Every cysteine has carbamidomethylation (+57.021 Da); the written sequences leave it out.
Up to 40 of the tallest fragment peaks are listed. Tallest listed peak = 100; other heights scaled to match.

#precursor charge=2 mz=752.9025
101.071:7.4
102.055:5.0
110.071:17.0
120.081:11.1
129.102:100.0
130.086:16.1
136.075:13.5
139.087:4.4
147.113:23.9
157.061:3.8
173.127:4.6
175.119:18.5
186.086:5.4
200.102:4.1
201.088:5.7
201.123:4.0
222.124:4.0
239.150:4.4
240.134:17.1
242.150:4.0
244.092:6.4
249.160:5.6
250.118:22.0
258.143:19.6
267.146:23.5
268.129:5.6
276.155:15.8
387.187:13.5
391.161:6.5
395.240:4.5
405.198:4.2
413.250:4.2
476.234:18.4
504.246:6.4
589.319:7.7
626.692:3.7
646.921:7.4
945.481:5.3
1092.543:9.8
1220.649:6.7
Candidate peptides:
1. (fo)-QKKFDQLLAEEK (high, 85%)
2. anything else (very low, 15%)
Formula: C67H109N17O22 | Error: -1.9 ppm | Bonds covered: 9 of 11 | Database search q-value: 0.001 | Measured neutral mass: 1503.790 Da
Fragment assignments: y1-H2O = 129.102; y1 = 147.113; b2-H2O = 267.146; y2-H2O = 258.143; y4 = 476.234; y1-NH3 = 130.086; y2 = 276.155; y3-H2O = 387.187; Imm-F = 120.081; y5 = 589.319; Imm-Q = 101.071; y10 = 1220.649; int(FDQ) = 391.161; int(FDQL) = 504.246; int(DQ) = 244.092; int(AE) = 201.088; b2-NH3 = 268.129; y8 = 945.481; Imm-E = 102.055; b3-H2O = 395.240; y3 = 405.198; b3 = 413.250; int(QL) = 242.150; b1 = 157.061

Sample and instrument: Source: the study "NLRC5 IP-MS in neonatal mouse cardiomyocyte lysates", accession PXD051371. organism=Mus musculus. Proteins were digested with trypsin. Fragment spectra were generated by HCD and measured on Q Exactive HF.